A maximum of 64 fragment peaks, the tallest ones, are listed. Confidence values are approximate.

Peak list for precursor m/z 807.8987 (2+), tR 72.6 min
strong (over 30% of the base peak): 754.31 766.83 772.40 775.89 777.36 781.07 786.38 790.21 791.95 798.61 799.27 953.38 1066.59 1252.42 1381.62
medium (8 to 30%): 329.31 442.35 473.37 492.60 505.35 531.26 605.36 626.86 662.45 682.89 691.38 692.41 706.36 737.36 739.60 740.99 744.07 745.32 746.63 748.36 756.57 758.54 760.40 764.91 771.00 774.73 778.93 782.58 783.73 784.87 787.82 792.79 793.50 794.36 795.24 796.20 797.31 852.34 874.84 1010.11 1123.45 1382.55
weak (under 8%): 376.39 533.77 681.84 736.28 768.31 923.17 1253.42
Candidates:
1. [+229.1629]-VLYSNM[+15.9949]LGEENT, probability 99%
Modifications: a TMT 6/10/11-plex tag on the N-terminus and oxidation on M6; Formula: C66[13C]4H112N15[15N]O25S; Monoisotopic mass: 1613.7810 Da; Explained intensity: 26%; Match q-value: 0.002; Source protein: Solute carrier family 25 member 3 (SLC25A3, Q00325); Protein positions: 146-157; Species: Homo sapiens; Neutral mass: 1613.783 Da
Fragment matches:
- 662.45: y6
- 923.17: y8
- 1010.11: y9
- 329.31: b1
- 442.35: b2
- 605.36: b3
- 953.38: b6
- 1066.59: b7
- 1123.45: b8
- 1252.42: b9
- 1381.62: b10
- 799.27: parent-H2O(2+)
- 1253.42: b9+i
- 1382.55: b10+i

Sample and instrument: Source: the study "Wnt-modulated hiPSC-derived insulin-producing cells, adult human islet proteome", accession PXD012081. The biological source of the sample is Homo sapiens. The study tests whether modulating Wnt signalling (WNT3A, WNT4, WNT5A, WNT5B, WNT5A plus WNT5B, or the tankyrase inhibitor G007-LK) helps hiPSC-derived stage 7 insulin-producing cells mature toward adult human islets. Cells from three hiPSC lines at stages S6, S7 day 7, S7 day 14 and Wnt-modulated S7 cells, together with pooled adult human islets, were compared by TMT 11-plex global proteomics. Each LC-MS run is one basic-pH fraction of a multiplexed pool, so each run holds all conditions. The sample: run type: fraction series; material: hiPSC-derived pancreatic endocrine cells and adult pancreatic islets (mixed in TMT pool); extract: basic pH reversed-phase peptide fraction. Digestion was done with trypsin. Instrument = Orbitrap Fusion; fragmentation = CID. The fragment scans are low resolution (about ±0.5 m/z).